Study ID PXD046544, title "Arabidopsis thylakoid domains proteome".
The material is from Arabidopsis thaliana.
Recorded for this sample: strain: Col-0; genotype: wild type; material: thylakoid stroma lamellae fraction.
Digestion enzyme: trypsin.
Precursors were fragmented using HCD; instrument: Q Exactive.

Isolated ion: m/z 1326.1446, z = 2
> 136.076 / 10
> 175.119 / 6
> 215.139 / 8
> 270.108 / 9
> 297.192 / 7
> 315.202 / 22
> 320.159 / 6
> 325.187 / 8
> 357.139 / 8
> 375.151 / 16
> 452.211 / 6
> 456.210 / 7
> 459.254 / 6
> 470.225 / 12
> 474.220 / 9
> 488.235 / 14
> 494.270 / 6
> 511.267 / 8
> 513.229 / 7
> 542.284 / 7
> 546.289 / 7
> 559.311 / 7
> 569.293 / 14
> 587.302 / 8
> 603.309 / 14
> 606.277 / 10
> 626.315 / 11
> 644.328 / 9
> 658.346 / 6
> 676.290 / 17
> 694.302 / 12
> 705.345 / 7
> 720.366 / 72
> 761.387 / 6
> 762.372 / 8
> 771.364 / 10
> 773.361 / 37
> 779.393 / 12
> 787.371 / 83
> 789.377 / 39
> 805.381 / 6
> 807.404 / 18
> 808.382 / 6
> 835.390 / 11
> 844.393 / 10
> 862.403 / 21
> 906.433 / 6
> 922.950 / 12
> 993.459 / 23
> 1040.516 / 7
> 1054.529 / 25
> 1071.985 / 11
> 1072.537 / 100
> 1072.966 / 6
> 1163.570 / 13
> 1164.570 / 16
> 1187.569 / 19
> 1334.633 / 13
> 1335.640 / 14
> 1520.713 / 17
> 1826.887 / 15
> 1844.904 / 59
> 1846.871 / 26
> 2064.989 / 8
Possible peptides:
* LTGTDVGYPGGLWFDPLGW(+15.99)GSGSPAK, high, 90%
Elemental formula: C123H175N29O37; Calculated mass: 2650.2704 Da; Precursor error: +1.6 ppm; Backbone bonds with an ion: 15 of 25; Observed mass: 2650.275 Da; Order not shown by the fragments: L1-T2, G3-D5, P9-L12, P16-L17, G22-S23, P24-K26
Matched peaks:
315.202	y3
459.254	y5
546.289	y6
603.309	y7
805.381	y8
862.403	y9
1072.537	y11
1187.569	y12
1334.633	y13
1520.713	y14
1844.904	y18
922.950	y18(2+)
2064.989	y20
215.139	b2
488.235	b5
587.302	b6
644.328	b7
297.192	y3-H2O
787.371	y8-H2O
844.393	y9-H2O
1054.529	y11-H2O
1826.887	y18-H2O
470.225	b5-H2O
569.293	b6-H2O
626.315	b7-H2O
789.377	b8-H2O
559.311	a6
320.159	internal VGY
325.187	internal PGGL
375.151	internal TGTD
511.267	internal PGGLW
136.076	imm. Y
1335.640	y13 isotope